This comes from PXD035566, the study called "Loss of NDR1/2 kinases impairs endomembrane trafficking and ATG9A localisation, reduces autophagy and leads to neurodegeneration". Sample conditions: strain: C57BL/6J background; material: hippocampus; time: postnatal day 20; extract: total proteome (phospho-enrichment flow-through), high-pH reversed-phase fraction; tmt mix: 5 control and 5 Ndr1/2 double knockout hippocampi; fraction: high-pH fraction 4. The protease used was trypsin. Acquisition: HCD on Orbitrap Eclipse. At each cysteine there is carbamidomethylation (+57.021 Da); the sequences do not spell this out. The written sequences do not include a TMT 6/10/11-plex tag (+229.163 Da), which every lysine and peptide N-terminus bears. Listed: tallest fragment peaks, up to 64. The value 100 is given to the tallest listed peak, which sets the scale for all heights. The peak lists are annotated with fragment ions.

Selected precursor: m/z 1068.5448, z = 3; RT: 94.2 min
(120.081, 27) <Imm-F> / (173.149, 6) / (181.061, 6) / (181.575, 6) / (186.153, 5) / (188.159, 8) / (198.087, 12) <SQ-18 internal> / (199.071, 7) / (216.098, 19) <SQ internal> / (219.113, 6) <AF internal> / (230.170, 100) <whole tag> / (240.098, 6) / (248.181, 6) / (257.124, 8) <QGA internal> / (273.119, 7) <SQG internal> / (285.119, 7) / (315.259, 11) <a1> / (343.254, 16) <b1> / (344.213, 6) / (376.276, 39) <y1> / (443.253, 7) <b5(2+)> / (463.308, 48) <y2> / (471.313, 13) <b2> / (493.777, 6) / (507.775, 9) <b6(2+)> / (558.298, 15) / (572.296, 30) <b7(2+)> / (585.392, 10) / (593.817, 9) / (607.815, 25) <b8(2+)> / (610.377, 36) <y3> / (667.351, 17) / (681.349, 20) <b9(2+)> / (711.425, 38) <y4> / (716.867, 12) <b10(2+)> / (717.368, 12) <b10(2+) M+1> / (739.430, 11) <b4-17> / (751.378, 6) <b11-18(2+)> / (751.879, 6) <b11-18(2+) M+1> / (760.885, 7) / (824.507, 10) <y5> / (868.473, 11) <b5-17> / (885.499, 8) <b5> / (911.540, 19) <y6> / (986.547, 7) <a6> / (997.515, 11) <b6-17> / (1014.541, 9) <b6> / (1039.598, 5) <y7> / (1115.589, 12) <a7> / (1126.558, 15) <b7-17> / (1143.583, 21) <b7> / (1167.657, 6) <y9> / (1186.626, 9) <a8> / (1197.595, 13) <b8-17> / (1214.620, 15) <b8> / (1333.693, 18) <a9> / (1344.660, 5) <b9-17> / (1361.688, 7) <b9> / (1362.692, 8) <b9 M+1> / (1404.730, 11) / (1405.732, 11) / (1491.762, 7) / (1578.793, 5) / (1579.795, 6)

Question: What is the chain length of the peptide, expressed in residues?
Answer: Length: 25 residues.

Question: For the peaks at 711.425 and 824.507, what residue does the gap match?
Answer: Observed 113.082, residue mass 113.084, matched to leucine or isoleucine (L/I).

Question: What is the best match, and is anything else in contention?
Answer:
1. LQREEEEAFASSQSSQGAQSLTFSK | 99%

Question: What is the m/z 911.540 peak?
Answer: The peak at m/z 911.540 is assigned to y6, which represents the last 6 residues (SLTFSK), charge 1+.

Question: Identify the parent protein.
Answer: Rab5 GDP/GTP exchange factor (Rabgef1, Q9JM13), residues 61 to 85.

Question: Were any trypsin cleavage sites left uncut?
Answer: The sequence shows 1: after R3.

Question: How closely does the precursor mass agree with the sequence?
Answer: The error is -0.7 ppm, given a calculated m/z of 1068.5455.